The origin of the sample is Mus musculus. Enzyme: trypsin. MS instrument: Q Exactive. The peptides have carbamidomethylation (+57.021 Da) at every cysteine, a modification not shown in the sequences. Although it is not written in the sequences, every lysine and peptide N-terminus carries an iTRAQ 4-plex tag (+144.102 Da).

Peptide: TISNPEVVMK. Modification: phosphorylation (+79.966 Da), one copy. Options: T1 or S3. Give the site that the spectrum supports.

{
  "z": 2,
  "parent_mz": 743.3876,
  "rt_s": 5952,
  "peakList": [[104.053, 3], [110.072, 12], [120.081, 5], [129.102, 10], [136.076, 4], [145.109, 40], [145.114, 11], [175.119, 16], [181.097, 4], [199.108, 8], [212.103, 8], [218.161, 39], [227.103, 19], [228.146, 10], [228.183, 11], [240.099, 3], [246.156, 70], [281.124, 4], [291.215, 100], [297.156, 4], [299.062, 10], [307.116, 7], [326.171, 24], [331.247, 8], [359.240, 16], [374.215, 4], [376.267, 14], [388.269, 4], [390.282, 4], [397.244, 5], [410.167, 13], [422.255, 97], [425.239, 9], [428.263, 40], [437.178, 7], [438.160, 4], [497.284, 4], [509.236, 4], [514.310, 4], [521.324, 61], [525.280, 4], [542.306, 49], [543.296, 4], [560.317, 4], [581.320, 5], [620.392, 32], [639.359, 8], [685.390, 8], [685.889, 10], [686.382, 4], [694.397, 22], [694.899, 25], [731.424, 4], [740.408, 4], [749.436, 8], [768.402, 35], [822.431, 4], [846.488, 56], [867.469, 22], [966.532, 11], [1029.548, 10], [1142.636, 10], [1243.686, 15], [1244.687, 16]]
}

The modification lies on S3, hence TIS[Phospho]NPEVVMK. Modification at S3 explains b(1) at 246.156 and b(2) at 359.240; modification at T1 does not.

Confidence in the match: near certain
Ions assigned:
| m/z | ion |
|---|---|
| 291.215 | y(1) |
| 422.255 | y(2) |
| 521.324 | y(3) |
| 620.392 | y(4) |
| 749.436 | y(5) |
| 846.488 | y(6) |
| 246.156 | b(1) |
| 359.240 | b(2) |
| 731.424 | y(5)-H2O |
| 1029.548 | y(8)-H3PO4 |
| 1142.636 | y(9)-H3PO4 |
| 428.263 | b(3)-H3PO4 |
| 542.306 | b(4)-H3PO4 |
| 639.359 | b(5)-H3PO4 |
| 768.402 | b(6)-H3PO4 |
| 867.469 | b(7)-H3PO4 |
| 966.532 | b(8)-H3PO4 |
| 218.161 | a(1) |
| 331.247 | a(2) |
| 694.397 | precursor-H3PO4^2 |
| 199.108 | internal-PE-CO |
| 212.103 | internal-NP |
| 227.103 | internal-PE |
| 326.171 | internal-PEV |
| 425.239 | internal-PEVV |
| 104.053 | M immonium |
| 145.109 | intact tag |
| 694.899 | precursor-H3PO4^2 13C |